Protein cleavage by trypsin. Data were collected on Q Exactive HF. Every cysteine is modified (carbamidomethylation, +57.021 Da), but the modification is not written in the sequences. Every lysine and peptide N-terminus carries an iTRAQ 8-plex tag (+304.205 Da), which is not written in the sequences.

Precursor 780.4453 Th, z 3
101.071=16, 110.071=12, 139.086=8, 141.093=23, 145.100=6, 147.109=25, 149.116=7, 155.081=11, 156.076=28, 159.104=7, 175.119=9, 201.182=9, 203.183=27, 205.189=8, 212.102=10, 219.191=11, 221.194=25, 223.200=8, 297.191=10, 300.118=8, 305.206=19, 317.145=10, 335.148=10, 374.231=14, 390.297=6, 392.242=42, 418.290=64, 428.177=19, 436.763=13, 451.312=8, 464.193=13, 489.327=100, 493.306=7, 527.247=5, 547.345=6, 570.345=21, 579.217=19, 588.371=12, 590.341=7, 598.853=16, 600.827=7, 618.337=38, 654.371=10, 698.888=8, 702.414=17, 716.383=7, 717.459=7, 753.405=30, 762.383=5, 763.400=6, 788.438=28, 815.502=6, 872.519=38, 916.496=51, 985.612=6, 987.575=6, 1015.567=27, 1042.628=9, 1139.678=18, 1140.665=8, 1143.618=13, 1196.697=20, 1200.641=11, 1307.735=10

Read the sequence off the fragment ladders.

The neutral mass is 2338.314 Da for the 3+ precursor at m/z 780.4453.

From a start of water plus a proton (19.018), the y ions read from the C-terminal end:
y1 156.076: +137.058 = H
y2 588.371: +432.295 = K(+304.21)
y3 702.414: +114.043 = N
y4 815.502: +113.088 = L/I
y5 872.519: +57.017 = G
y6 985.612: +113.093 = L/I
y7 1042.628: +57.016 = G
y8 1139.678: +97.050 = P
y9 1196.697: +57.019 = G
Spacing between the final y ion and MH+: 1142.62 = a stretch of undetermined residues

Stepping through the b ions from the N-terminus, beginning from a proton (1.007):
b1 418.290: +417.283 = L/I with the terminal +304.21
b2 489.327: +71.037 = A
b? 788.438: +299.111 = a stretch of undetermined residues
b? 916.496: +128.058 = Q
b? 1015.567: +99.071 = V
b? 1143.618: +128.051 = Q
b? 1200.641: +57.023 = G

Combined: LA[299.111]QVQGPGLGLNKH. These steps give only the mass of each gap. I and L are not distinguished.

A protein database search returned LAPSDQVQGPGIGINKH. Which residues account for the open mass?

- PSD: calculated 299.112, observed 299.111
Its calculated mass is 2338.322 Da, and the precursor gives 2338.314.

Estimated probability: 99%
Assigned peaks: 101.071 Q immonium; 110.071 H immonium; 155.081 internal GP; 156.076 y1; 212.102 internal GPG; 300.118 internal PSD; 390.297 a1; 418.290 b1; 428.177 internal PSDQ; 436.763 y5++; 489.327 b2; 493.306 y6++; 547.345 internal NK; 570.345 y8++; 588.371 y2; 590.341 y9-NH3++; 598.853 y9++; 654.371 y10-NH3++; 702.414 y3; 788.438 b5; 815.502 y4; 872.519 y5; 916.496 b6; 985.612 y6; 987.575 a7; 1015.567 b7; 1042.628 y7; 1139.678 y8; 1143.618 b8; 1196.697 y9; 1200.641 b9; 1307.735 y10-NH3